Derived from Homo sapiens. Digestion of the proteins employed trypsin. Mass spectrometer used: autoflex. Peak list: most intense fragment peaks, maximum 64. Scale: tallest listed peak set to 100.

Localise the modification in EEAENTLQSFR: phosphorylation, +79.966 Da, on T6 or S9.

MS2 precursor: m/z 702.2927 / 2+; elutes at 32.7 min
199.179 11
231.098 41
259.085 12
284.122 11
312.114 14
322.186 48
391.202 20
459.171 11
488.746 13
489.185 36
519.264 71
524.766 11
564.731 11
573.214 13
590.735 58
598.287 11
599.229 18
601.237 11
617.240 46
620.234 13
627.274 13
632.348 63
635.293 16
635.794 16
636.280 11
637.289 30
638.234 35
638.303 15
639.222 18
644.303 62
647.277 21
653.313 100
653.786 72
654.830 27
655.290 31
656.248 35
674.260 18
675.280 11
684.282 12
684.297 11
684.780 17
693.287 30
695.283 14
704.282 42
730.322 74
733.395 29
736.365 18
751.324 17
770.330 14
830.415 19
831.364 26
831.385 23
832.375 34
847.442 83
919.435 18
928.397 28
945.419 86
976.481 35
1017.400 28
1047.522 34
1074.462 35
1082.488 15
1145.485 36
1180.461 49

The modification is assigned to S9: EEAENTLQS(+79.97)FR. S9 accounts for y3 at 489.185, y4 at 617.240 and y5 at 730.322, which T6 cannot do.

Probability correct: 99%
Labelled peaks: a2 231.10, b3-H2O 312.11, y2 322.19, y3-H3PO4 391.20, b4 459.17, y8-H3PO4++ 488.75, y3 489.19, y4-H3PO4 519.26, y9-NH3++ 564.73, b5 573.21, y4-H2O 599.23, y4 617.24, y5-H3PO4 632.35, precursor-H3PO4++ 653.31, b6-H2O 656.25, b6 674.26, precursor-H2O++ 693.29, y5 730.32, y6-H3PO4 733.40, b7-NH3 770.33, y6 831.39, y7-H3PO4 847.44, y7-NH3 928.40, y7 945.42, y8-H3PO4 976.48, y9-H3PO4 1047.52, y8 1074.46, y9 1145.49